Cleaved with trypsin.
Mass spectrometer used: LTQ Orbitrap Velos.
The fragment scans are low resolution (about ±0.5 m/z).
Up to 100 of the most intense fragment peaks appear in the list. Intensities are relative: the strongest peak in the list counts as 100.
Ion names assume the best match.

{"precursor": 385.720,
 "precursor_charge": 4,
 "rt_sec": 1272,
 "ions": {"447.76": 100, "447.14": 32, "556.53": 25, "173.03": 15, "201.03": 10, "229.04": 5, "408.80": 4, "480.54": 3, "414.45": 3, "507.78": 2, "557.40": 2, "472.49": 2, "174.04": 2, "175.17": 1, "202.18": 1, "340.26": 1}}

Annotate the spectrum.
447.14 is y12(3+), 556.53 is y10(2+), 173.03 is a2, 201.03 is b2, 480.54 is y13(3+), 414.45 is y11(3+), 507.78 is y9(2+)

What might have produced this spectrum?
1) TVVEPADRNAAIKR, probability 99%